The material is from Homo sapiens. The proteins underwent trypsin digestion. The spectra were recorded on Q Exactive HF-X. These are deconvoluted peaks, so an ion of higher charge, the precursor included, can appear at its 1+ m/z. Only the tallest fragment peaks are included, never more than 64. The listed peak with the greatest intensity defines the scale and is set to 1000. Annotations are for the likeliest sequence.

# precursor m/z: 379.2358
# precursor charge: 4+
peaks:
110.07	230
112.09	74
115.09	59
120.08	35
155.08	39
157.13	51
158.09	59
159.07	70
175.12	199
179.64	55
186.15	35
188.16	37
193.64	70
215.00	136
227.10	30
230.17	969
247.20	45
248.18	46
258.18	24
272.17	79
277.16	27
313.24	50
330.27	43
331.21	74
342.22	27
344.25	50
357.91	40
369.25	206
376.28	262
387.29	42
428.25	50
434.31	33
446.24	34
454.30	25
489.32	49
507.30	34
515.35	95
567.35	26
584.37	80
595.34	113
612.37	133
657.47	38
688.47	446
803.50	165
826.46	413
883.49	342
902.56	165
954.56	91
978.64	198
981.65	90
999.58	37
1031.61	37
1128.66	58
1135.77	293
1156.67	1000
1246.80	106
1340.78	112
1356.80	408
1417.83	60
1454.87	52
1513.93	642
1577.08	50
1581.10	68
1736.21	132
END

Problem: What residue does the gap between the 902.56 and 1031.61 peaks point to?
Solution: The separation is 129.05, consistent with glutamate (E) at residue mass 129.04.

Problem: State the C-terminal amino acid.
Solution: Lysine, i.e. K.

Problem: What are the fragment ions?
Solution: y1 at 376.28; y4 at 688.47; y5 at 803.50; y6 at 902.56; y7 at 1031.61; y8 at 1128.66; b1(2+) at 193.64; b3 at 612.37; b5 at 826.46; b6 at 883.49; y2-NH3 at 515.35; y2-NH3(2+) at 258.18; y7-H2O(2+) at 507.30; b3-NH3 at 595.34; a3 at 584.37; precursor at 1513.93; immonium R-NH3 at 112.09; cleaved tag at 230.17

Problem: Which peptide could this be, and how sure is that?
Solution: [+229.1629]-RPEVDGVRK[+229.1629]
Posterior probability: 0.99

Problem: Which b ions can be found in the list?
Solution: b1, b3, b5 and b6.

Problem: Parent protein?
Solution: Putative hydrolase DDAH2 (DDAH2, O95865), residues 97 to 105.